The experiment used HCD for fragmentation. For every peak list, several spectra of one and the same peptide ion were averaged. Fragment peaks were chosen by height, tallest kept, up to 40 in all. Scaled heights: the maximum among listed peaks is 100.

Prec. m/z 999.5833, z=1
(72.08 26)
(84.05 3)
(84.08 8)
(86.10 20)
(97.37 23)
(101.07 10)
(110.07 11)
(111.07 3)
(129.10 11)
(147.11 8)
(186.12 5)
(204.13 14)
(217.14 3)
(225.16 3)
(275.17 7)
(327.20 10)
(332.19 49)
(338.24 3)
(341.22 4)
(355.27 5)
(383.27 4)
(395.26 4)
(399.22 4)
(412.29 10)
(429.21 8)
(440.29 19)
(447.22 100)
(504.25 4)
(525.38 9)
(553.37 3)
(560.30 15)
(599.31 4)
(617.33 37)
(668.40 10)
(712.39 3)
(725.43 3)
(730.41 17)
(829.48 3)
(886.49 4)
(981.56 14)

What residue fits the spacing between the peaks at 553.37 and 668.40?
The two peaks differ by 115.03; this matches asparagine (N) with deamidation, residue mass 115.03.

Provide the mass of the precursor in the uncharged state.
It is 998.576 Da, since (m/z − 1.00728) × 1 gives that value.

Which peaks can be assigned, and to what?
{"y5": 447.22, "y4": 332.19, "y7": 617.33, "imm. V": 72.08, "imm. L/I": 86.10, "b5": 440.29, "y8": 730.41, "y6": 560.30, "parent-H2O": 981.56, "y2": 204.13, "y1-H2O": 129.10, "b7": 668.40, "internal GVLG": 327.20, "a5": 412.29, "a6": 525.38, "imm. K-NH3": 84.08, "y1": 147.11, "y3": 275.17, "a4": 355.27, "y2-H2O": 186.12, "y10": 886.49, "internal LGLN(deam)": 399.22, "b4": 383.27, "b6": 553.37, "y9": 829.48}

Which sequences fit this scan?
* IGVLGLN(deam)GAGK 99%